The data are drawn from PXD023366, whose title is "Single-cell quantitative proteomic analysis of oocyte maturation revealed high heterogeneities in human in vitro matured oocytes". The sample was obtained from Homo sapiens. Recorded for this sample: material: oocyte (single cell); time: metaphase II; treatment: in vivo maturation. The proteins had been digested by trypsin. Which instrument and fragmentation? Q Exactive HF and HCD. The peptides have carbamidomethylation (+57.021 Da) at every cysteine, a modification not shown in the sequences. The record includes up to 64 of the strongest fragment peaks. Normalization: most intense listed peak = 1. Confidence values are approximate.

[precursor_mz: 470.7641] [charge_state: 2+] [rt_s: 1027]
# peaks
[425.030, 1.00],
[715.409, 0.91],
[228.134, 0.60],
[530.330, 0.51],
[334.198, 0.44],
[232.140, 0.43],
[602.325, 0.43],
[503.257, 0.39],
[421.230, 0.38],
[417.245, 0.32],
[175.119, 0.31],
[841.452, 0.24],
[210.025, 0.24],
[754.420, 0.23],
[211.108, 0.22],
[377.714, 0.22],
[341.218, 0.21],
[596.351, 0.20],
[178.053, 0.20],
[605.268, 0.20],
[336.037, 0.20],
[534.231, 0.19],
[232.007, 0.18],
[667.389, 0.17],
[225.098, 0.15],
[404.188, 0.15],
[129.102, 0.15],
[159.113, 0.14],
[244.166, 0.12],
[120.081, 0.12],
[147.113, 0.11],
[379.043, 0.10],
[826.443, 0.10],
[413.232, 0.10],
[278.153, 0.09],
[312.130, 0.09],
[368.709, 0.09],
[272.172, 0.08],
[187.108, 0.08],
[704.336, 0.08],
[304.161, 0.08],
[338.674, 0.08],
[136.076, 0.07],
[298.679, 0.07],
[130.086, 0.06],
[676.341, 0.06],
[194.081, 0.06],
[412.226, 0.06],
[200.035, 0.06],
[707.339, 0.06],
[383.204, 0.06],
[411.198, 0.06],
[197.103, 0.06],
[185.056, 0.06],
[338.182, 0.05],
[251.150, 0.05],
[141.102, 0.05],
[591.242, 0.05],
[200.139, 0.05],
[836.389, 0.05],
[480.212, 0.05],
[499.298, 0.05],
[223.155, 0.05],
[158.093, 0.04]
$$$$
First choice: VSSHILER (very high)
Modified residues: none
Molecular formula: C40H69N13O13
Calculated mass: 939.5138 Da
Share of listed intensity explained: 31%
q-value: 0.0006
Precursor neutral mass: 939.514 Da
Cleavage: one end was not made by the enzyme
Fragment assignments:
- y1-17, 158.093
- a2, 159.113
- y1, 175.119
- b2, 187.108
- y2, 304.161
- internal-SSH, 312.130
- y5^2+, 334.198
- internal-SHI, 338.182
- y6-18^2+, 368.709
- y6^2+, 377.714
- a4, 383.204
- b4, 411.198
- y7-18^2+, 412.226
- y3, 417.245
- y7^2+, 421.230
- y4, 530.330
- y5, 667.389
- y6, 754.420
- y7, 841.452